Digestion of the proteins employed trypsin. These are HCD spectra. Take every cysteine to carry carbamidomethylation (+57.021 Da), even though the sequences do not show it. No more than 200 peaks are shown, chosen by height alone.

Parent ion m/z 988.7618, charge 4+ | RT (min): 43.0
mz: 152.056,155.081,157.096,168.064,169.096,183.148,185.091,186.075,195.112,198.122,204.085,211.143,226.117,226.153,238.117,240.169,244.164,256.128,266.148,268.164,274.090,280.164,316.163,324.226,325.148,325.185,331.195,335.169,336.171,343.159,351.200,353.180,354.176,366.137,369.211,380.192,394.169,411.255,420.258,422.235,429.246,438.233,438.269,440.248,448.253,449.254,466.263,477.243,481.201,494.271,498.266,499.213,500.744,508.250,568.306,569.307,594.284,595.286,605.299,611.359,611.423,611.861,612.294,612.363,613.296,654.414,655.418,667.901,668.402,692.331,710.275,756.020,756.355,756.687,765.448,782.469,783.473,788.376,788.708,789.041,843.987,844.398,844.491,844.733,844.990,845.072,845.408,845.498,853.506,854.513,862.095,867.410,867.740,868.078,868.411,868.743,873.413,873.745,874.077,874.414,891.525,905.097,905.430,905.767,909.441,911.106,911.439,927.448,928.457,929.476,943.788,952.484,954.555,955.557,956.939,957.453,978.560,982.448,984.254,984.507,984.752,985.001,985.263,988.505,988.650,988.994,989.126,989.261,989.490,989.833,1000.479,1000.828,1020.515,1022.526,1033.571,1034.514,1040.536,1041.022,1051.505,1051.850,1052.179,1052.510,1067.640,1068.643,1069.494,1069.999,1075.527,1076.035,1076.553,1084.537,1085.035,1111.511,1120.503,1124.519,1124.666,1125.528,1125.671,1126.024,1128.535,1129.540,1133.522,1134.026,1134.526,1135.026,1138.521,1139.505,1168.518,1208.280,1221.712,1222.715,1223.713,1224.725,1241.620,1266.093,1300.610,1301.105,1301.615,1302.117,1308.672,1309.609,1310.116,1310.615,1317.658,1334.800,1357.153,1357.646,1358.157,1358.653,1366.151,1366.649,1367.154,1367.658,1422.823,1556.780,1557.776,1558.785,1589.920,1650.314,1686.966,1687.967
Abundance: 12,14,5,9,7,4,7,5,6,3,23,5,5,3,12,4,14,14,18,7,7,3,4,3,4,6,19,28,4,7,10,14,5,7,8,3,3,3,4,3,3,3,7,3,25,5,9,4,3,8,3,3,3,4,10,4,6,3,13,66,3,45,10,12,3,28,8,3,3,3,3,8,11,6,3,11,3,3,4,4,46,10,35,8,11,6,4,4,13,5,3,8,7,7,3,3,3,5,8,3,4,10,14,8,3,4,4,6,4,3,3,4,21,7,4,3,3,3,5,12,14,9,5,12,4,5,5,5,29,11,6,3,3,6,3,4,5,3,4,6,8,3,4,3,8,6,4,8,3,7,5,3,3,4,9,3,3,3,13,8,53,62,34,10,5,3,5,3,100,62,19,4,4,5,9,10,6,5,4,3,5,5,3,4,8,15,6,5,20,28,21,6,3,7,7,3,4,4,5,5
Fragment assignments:
  244.164 y2 +PK
  331.195 y3 +S
  654.414 y6 +PLL
  782.469 y7 +Q
  853.506 y8 +A
  954.555 y9 +T
  1067.640 y10 +L
  1124.666 y11 +G
  1221.712 y12 +P
  611.359 y12^2
  1334.800 y13 +L
  667.901 y13^2
  1589.920 y16 +PAS
  1686.966 y17 +P
  843.987 y17^2
  185.091 b2 +SP
  256.128 b3 +A
  343.159 b4 +S
  710.275 b7 +SS(+79.97)L
  1138.521 b11
  956.939 b19^2
  1069.494 b21^2 +PQ
  1133.522 b22^2 +Q
  1266.093 b25^2 +PPA
  1309.609 b26^2 +S
  1366.151 b27^2 +L
  226.153 y2-H2O
  765.448 y7-NH3
  238.117 b3-H2O
  325.148 b4-H2O
  499.213 b6-H3PO4
  612.294 b7-H3PO4
  927.448 b10-H3PO4
  1040.536 b11-H3PO4
  1120.503 b11-H2O
  1020.515 b21-H3PO4^2
  1084.537 b22-H3PO4^2
  1124.519 b22-H2O^2
  1300.610 b26-H2O^2
  1357.153 b27-H2O^2
  1357.646 b27-NH3^2
  157.096 a2
  984.254 p-H2O^4
  984.507 p-NH3^4
  155.081 int PG
  169.096 int PA
  183.148 int LP-CO
  195.112 int PP
  198.122 int PQ-CO
  211.143 int LP
  226.117 int PQ
  266.148 int PPA
  268.164 int LPG
  316.163 int PAF
  324.226 int PLL
  353.180 int PPAS
  354.176 int PQQ
  369.211 int PASL
  380.192 int PGPQ
  411.255 int PLLS
  429.246 int LPAF
  440.248 int PGLTA
  466.263 int PPASL
  477.243 int PPGPQ
  508.250 int PGPQQ
  568.306 int PGLTAQ
  605.299 int PPGPQQ
  569.307 int PGLTAQ isotope
  611.861 y12^2 isotope
  612.363 y12^2 2nd isotope
  613.296 b7-H3PO4 isotope
  655.418 y6 isotope
  668.402 y13^2 isotope
  783.473 y7 isotope
  844.491 y17^2 isotope
  844.990 y17^2 2nd isotope
  845.498 y17^2 3rd isotope
  854.513 y8 isotope
  928.457 b10-H3PO4 isotope
  955.557 y9 isotope
  984.752 p-NH3^4 isotope
  985.001 p-NH3^4 2nd isotope
  1068.643 y10 isotope
  1069.999 b21^2 isotope
  1085.035 b22-H3PO4^2 isotope
  1125.671 y11 isotope
  1134.026 b22^2 isotope
  1134.526 b22^2 2nd isotope
  1135.026 b22^2 3rd isotope
  1222.715 y12 isotope
  1223.713 y12 2nd isotope
  1224.725 y12 3rd isotope
  1301.105 b26-H2O^2 isotope
  1301.615 b26-H2O^2 2nd isotope
  1302.117 b26-H2O^2 3rd isotope
  1310.116 b26^2 isotope
  1310.615 b26^2 2nd isotope
  1358.157 b27-NH3^2 isotope
  1358.653 b27-NH3^2 2nd isotope
  1366.649 b27^2 isotope
  1367.154 b27^2 2nd isotope
  1367.658 b27^2 3rd isotope
  1687.967 y17 isotope
Top candidate: SPASSS(+79.97)LPAFLPTTHSPPGPQQPPASLPGLTAQPLLSPK
Certainty: medium
Runners-up: SPASSSLPAFLPTTHS(+79.97)PPGPQQPPASLPGLTAQPLLSPK, very low; SPASS(+79.97)SLPAFLPTTHSPPGPQQPPASLPGLTAQPLLSPK, very low
Same sequence; the site is what is uncertain.
Measured neutral mass: 3951.018 Da